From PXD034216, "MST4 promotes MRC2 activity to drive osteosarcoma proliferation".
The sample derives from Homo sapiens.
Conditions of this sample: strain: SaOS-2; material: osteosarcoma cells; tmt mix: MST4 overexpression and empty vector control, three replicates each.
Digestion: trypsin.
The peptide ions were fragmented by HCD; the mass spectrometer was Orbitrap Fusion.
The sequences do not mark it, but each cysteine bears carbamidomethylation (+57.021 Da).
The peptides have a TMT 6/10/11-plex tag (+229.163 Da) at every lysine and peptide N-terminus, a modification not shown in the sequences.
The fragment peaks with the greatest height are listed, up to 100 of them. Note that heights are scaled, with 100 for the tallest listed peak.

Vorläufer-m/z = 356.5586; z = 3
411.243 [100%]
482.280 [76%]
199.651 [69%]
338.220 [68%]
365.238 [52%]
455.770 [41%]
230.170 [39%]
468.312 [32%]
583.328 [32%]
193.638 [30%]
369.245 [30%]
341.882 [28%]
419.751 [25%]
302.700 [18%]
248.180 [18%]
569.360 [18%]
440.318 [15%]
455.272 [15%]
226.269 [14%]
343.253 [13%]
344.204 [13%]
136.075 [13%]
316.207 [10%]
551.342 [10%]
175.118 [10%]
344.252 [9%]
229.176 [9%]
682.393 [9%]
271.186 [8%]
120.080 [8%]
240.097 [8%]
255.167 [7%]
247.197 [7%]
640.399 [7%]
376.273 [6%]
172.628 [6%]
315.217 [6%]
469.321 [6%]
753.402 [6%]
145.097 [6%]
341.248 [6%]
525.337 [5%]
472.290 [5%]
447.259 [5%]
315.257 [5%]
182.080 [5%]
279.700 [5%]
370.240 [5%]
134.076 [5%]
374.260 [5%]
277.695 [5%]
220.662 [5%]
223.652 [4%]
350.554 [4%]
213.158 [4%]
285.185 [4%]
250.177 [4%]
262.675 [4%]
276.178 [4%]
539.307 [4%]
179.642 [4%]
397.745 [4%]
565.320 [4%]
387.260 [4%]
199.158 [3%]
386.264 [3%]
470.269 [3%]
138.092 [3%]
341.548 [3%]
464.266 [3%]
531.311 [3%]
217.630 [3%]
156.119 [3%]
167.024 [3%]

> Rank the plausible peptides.
RLSAHVR (prob. 90%)

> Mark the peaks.
175.118 y1; 411.243 y3; 482.280 y4; 682.393 y6; 386.264 b1; 193.638 b1^2; 250.177 b2^2; 397.745 b5^2; 464.266 y4-18; 569.360 b3-17; 285.185 b3-17^2; 640.399 b4-17; 350.554 precursor-18^3; 230.170 tag ion

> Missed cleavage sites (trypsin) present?
1, namely after R1.

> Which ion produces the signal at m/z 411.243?
You are looking at y3 at m/z 411.243, which corresponds to the last 3 residues (HVR), charge 1+.

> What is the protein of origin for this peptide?
Protein naked cuticle homolog 2 (NKD2, Q969F2), residues 214 to 220.

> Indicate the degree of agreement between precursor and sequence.
Expected m/z 356.5594; deviation -2.1 ppm.